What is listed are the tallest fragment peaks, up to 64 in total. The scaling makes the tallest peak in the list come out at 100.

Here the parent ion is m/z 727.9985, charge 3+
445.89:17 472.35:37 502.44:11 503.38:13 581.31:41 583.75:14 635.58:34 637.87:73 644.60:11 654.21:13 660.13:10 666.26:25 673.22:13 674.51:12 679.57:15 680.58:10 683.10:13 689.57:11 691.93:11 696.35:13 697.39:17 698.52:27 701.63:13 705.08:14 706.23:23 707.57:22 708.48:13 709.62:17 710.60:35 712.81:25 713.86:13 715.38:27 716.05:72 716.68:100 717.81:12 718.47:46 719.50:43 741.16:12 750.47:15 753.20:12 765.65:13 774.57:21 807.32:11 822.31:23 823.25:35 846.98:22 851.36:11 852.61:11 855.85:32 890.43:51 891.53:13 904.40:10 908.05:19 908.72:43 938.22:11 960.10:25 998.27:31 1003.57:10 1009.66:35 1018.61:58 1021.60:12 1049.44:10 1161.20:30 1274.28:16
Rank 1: QNNYYWEYLGTDYPEVK
Match probability: 99%
Mods: none
Monoisotopic mass: 2180.9691 Da
Error: +2.1 ppm
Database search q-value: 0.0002
Observed mass: 2180.974 Da
Assigned peaks: 472.35 (y4) | 635.58 (y5 +Y) | 908.72 (y8 +GTD) | 1021.60 (y9 +L) | 998.27 (b7) | 581.31 (b8^2+ +Y) | 637.87 (b9^2+ +L) | 716.68 (b11^2+ +GT) | 774.57 (b12^2+ +D) | 855.85 (b13^2+ +Y) | 1018.61 (b16^2+ +PEV) | 960.10 (b15-H2O^2+) | 1009.66 (b16-H2O^2+) | 666.26 (b10^2+ or b5-NH3) | 750.47 (y6 or y12^2+) | 851.36 (y7 or b6-H2O) | 904.40 (b14^2+ or y14-H2O^2+)

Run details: Species in the dataset: Bathymodiolus thermophilus and Bathymodiolus azoricus. Sample details: material: gill tissue. The digestion used trypsin. MS2 resolution: low (0.5 m/z tolerance).